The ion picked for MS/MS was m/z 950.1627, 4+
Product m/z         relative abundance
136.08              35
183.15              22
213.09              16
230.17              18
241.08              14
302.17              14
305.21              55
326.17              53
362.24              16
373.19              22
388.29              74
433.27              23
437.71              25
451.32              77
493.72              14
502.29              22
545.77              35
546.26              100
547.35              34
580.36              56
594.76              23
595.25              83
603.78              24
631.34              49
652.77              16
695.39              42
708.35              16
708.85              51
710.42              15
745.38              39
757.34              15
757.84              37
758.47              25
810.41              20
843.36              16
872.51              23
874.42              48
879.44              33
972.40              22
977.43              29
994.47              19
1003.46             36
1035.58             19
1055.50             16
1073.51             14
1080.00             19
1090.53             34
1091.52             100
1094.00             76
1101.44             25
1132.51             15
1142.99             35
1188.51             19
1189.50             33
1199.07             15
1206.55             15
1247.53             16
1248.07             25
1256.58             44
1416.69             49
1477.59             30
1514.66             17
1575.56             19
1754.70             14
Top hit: [TMTpro]-GAS[Phospho]ENEEEDDDYNK[TMTpro]PLDPNS[Phospho]DDEK[TMTpro]
Confidence: almost certain, 99%
PTMs: a TMTpro tag on the N-terminus, phosphorylation on S3, a TMTpro tag on K14, phosphorylation on S20 and a TMTpro tag on K24
Molecular formula: C133[13C]21H238N32[15N]6O68P2
Precursor mass error: -3.1 ppm
Share of listed intensity explained: 57%
Protein: Homeobox protein Nkx-6.1 (NKX6-1, P78426)
Order not shown by the fragments: S3-N5, E8-D11, Y12-K14, P15-D17, P18-S20
Assigned peaks: y1 +K[TMTpro] at 451.32; y2 +E at 580.36; y3 +D at 695.39; y4 +D at 810.41; y7 +PNS[Phospho] at 1188.51; y7^2+ at 594.76; y10^2+ +PLD at 757.34; b1 +[TMTpro]-G at 362.24; b2 +A at 433.27; b5 +S[Phospho]EN at 843.36; b6 +E at 972.40; b7 +E at 1101.44; b11 at 1575.56; b14^2+ +YNK[TMTpro] at 1142.99; y5-98 at 879.44; y7-98 at 1090.53; y7-98^2+ at 545.77; y10-98^2+ at 708.35; b3-98 at 502.29; b4-98 at 631.34; b5-98 at 745.38; b6-98 at 874.42; b7-98 at 1003.46; b8-98 at 1132.51; b9-98 at 1247.53; b11-98 at 1477.59; b13-98 at 1754.70; b14-98^2+ at 1094.00; b16-98^2+ at 1199.07; b17-98^2+ at 1256.58; internal DP at 213.09; internal PLD at 326.17; internal NK[TMTpro] at 547.35; internal YNK[TMTpro] at 710.42; internal K[TMTpro]PLD at 758.47; immonium Y at 136.08; whole tag at 305.21

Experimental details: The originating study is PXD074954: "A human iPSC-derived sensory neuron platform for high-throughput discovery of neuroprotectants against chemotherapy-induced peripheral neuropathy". Organism(s): Homo sapiens. Experimental condition: run type: fraction series; extract: Fe-NTA phosphopeptide enrichment; fraction: 17. Digestion was done with trypsin. The instrument was Orbitrap Ascend, and the fragmentation method was HCD.